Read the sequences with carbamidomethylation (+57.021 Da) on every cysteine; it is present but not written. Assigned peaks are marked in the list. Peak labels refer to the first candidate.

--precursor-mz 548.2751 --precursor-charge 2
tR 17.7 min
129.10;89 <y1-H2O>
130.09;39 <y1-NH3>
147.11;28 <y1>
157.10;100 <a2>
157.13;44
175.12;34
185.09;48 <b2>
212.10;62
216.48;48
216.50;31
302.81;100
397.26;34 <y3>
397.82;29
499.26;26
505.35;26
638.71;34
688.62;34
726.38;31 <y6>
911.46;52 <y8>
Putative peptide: SPNAAEEHLK, probability 90%
Elemental formula: C46H74N14O17
Precursor error: +0.0 ppm
Matched intensity: 47%
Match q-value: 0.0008
From protein: LexA repressor (lexA, B4EYR3)
Neutral mass: 1094.536 Da
Stretches of unproven order: S1-P2, N3-A4, A5-E7, H8-L9

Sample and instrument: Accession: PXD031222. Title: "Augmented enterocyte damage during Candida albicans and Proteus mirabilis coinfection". The study covers Candida albicans and Proteus mirabilis HI4320. The sample: strain: HI4320; medium: KBM cell culture medium; treatment: none (unconditioned medium); time: 5 h. Digestion of the proteins employed trypsin. Spectra from Q Exactive HF.